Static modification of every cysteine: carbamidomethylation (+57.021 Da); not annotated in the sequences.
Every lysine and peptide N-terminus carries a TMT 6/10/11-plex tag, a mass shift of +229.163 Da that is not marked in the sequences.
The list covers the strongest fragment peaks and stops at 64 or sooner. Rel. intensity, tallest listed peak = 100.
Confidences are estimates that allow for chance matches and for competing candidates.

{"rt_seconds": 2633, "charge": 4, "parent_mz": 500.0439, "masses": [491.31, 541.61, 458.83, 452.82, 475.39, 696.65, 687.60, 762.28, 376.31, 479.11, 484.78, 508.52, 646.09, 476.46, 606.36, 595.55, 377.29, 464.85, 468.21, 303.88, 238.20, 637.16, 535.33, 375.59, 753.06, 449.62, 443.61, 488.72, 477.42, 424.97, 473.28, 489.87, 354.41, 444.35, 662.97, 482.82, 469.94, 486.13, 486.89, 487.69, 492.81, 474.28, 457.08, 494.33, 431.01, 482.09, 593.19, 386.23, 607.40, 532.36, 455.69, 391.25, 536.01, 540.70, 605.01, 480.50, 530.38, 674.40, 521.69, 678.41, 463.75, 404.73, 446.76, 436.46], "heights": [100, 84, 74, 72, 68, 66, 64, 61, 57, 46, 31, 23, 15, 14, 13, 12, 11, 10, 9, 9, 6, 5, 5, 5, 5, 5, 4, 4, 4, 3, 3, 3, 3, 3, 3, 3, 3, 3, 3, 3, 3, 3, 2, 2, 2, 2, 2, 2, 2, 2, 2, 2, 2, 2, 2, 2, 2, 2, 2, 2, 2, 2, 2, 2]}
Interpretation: AKLDSSETTMVK
Estimated confidence: very high, 99%
Precursor error: -0.9 ppm
Intensity explained: 41%
Taxon: Homo sapiens
Neutral mass: 1996.146 Da
Stretches of unproven order: A1-E7
Peak assignments: y2 = 475.39, b9++ = 696.65, b9-H2O++ = 687.60, b10++ = 762.28, y1 = 376.31, b8++ = 646.09, y2 isotope = 476.46, y3 = 606.36, b7++ = 595.55, y1 isotope = 377.29, y3++ = 303.88, y3 isotope = 607.40

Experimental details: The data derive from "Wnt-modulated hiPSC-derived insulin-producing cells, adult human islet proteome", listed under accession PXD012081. In terms of species, the sample is from Homo sapiens. Sample details: run type: fraction series; material: hiPSC-derived pancreatic endocrine cells and adult pancreatic islets (mixed in TMT pool); extract: basic pH reversed-phase peptide fraction. The digest was prepared with trypsin. Note that the data were acquired on Orbitrap Fusion with CID fragmentation. Expect fragment mass errors of up to 0.5 m/z.